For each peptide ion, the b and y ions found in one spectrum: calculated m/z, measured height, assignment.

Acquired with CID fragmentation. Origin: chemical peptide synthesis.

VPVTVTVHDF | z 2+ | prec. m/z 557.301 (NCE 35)
197.128;11 = b2+
281.113;5 = y2+
296.197;7 = b3+
359.182;1 = y6++
397.245;6 = b4+
417.248;8 = b8++
418.172;8 = y3+
459.240;4 = y8++
474.761;28 = b9++
496.313;6 = b5+
507.766;100 = y9++
517.241;5 = y4+
597.361;2 = b6+
618.288;18 = y5+
696.429;2 = b7+
717.357;15 = y6+
818.404;37 = y7+
833.488;6 = b8+
917.473;21 = y8+
1014.525;6 = y9+

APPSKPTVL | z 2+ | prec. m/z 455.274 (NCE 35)
169.097;23 = b2+
266.150;1 = b3+
371.229;24 = y7++
389.727;12 = b8++
419.755;35 = y8++
429.271;2 = y4+
481.277;2 = b5+
557.366;1 = y5+
644.398;3 = y6+
741.451;100 = y7+
778.446;5 = b8+

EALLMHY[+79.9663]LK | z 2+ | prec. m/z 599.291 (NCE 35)
201.087;17 = b2+
260.197;13 = y2+
314.171;22 = b3+
320.646;3 = y4++
348.181;2 = b6++
386.167;4 = y5++
427.255;11 = b4+
442.709;23 = y6++
469.696;12 = b7++
499.251;85 = y7++
503.227;49 = y3+
526.238;12 = b8++
534.769;24 = y8++
558.296;21 = b5+
640.285;62 = y4+
695.354;14 = b6+
771.326;100 = y5+
884.410;41 = y6+
938.384;10 = b7+
997.494;14 = y7+
1051.468;40 = b8+
1068.531;3 = y8+

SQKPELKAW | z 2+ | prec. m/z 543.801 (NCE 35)
205.097;15 = y1+
216.098;24 = b2+
276.134;13 = y2+
323.682;1 = y5++
342.190;2 = b6++
344.193;6 = b3+
372.208;1 = y6++
404.229;8 = y3+
406.237;7 = b7++
436.255;34 = y7++
441.756;26 = b8++
500.285;3 = y8++
517.313;23 = y4+
570.288;6 = b5+
646.356;2 = y5+
683.372;9 = b6+
743.409;100 = y6+
811.467;21 = b7+
871.504;20 = y7+
882.504;13 = b8+

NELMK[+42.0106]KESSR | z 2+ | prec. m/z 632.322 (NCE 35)
244.093;22 = b2+
262.151;4 = y2+
349.183;27 = y3+
357.177;38 = b3+
388.717;8 = y6++
454.237;10 = y7++
458.234;1 = b7++
478.226;42 = y4+
488.217;9 = b4+
501.750;3 = b8++
510.779;100 = y8++
545.266;4 = b9++
575.300;22 = y9++
606.321;57 = y5+
658.323;9 = b5+
776.426;61 = y6+
786.418;2 = b6+
907.467;66 = y7+
915.460;17 = b7+
1002.492;4 = b8+
1020.551;29 = y8+
1089.525;3 = b9+

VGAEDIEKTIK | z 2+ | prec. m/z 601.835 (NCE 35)
228.134;5 = b3+
260.197;4 = y2+
357.177;6 = b4+
361.245;11 = y3+
423.750;6 = y7++
472.204;13 = b5+
488.271;20 = y8++
489.340;25 = y4+
523.790;50 = y9++
528.782;2 = b10++
552.301;100 = y10++
585.288;10 = b6+
618.382;20 = y5+
714.330;10 = b7+
731.466;24 = y6+
842.425;6 = b8+
846.493;40 = y7+
943.473;12 = b9+
975.536;25 = y8+
1046.573;6 = y9+
1056.557;18 = b10+
1103.594;6 = y10+